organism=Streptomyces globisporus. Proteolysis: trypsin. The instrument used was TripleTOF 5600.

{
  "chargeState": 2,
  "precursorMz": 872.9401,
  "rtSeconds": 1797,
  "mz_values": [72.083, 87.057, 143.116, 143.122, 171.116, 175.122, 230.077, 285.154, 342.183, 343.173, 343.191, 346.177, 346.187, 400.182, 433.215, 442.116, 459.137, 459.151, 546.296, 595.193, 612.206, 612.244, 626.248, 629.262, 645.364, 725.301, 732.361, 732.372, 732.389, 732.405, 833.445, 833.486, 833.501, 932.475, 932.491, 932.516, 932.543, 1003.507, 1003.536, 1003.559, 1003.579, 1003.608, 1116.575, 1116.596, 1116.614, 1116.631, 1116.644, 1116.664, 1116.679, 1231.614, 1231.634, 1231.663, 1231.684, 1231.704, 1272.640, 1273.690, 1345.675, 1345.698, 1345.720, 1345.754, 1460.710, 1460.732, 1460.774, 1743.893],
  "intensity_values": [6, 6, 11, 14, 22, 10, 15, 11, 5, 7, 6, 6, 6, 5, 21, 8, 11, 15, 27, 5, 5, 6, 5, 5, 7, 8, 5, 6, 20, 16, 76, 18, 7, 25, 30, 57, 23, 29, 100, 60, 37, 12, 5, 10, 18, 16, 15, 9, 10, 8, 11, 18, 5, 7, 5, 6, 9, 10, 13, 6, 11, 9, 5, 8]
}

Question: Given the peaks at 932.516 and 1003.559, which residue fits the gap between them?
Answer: Gap 71.043: alanine (A), residue mass 71.037.

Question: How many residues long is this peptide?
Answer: The peptide has 17 residues.

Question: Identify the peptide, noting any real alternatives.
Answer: AVNDNDLAVTSVLSGNR
Conf.: 0.99
Other possibilities: none close

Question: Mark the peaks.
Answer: 175.122 -> y1, 346.187 -> y3, 433.215 -> y4, 546.296 -> y5, 645.364 -> y6, 732.405 -> y7, 833.445 -> y8, 932.516 -> y9, 1003.559 -> y10, 1116.631 -> y11, 1231.663 -> y12, 1345.698 -> y13, 1460.732 -> y14, 171.116 -> b2, 285.154 -> b3, 400.182 -> b4, 629.262 -> b6, 725.301 -> b7-NH3, 143.116 -> a2, 230.077 -> ND internal, 72.083 -> V immonium

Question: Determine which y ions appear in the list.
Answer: y1, y3, y4, y5, y6, y7, y8, y9, y10, y11, y12, y13 and y14.

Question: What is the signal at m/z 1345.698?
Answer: m/z 1345.698 = y13; the last 13 residues (NDLAVTSVLSGNR), charge 1+.

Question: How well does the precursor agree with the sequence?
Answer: Calculated m/z 872.9448 implies an error of -5.4 ppm.

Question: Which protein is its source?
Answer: Aconitate hydratase (SGL43_02042, A0ABN8UXH5), residues 528 to 544; number of other genes with the same peptide: 1.